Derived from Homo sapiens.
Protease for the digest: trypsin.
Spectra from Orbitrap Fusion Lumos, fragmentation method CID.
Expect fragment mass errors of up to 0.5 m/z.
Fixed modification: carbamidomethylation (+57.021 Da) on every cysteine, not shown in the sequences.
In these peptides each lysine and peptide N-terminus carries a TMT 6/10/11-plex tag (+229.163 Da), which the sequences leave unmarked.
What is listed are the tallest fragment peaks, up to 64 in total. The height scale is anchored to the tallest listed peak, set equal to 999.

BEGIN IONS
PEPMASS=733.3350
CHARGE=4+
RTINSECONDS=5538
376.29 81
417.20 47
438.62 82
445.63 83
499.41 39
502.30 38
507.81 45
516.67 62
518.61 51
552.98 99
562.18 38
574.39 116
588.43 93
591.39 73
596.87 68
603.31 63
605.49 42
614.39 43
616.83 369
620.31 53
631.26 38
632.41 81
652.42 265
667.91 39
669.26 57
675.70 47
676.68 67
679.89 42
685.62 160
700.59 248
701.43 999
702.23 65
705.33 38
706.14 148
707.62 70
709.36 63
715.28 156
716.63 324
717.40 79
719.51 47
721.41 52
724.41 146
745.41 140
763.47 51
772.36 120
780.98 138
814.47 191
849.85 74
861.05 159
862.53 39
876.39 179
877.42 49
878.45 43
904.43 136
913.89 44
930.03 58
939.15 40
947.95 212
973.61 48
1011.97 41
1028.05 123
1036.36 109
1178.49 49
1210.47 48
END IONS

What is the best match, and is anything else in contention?
VAVDMMCSSCQEAGATIGCCHK, confident

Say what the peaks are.
y1 = 376.29, y5++ = 445.63, b3 = 499.41, y7++ = 552.98, y13+++ = 574.39, y8++ = 588.43, b4 = 614.39, y9++ = 616.83, y15+++ = 632.41, y10++ = 652.42, y16+++ or b10++ = 685.62, y11++ = 716.63, b5 = 745.41, y12++ = 780.98, b12++ = 814.47, b13++ = 849.85, y13++ = 861.05, b6 = 876.39, b6 M+1 = 877.42, y14++ = 904.43, b15++ = 913.89, y15++ = 947.95, y16++ = 1028.05, b7 = 1036.36, b9 = 1210.47

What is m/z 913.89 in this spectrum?
Peak m/z 913.89 -> b15++: the first 15 residues (VAVDMMCSSCQEAGA), charge 2+.

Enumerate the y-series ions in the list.
y1, y5, y7, y8, y9, y10, y11, y12, y13, y14, y15 and y16.

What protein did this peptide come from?
Retinoic acid-induced protein 1 (RAI1, Q7Z5J4), residues 1851 to 1872.